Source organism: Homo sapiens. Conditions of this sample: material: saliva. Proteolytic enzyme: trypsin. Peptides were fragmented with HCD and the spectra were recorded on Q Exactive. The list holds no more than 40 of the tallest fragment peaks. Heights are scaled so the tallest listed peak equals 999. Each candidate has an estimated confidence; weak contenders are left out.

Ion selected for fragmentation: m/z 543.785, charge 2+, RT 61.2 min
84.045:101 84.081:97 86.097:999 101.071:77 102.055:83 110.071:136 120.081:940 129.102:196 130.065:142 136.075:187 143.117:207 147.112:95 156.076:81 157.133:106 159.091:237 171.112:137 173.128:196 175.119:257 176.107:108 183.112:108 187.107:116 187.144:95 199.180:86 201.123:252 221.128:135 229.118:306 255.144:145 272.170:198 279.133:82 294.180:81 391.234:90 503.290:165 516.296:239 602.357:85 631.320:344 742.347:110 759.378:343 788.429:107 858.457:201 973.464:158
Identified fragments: 175.119 (y1 +R), 272.170 (y2 +P), 516.296 (y4 +ML), 631.320 (y5 +D), 759.378 (y6 +Q), 858.457 (y7 +V), 973.464 (y8 +D), 229.118 (b2 +LD), 255.144 (y2-NH3), 742.347 (y6-NH3), 201.123 (a2), 84.045 (immonium Q-NH3), 86.097 (immonium L/I), 101.071 (immonium Q)
Top candidate: LDVQDMLPR (very high, 99%)
Modifications: none; Calculated mass: 1085.5539 Da; Backbone bonds with an ion: 7 of 8; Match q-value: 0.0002; Peptide ends: one end was not made by the enzyme; Order not shown by the fragments: M6-L7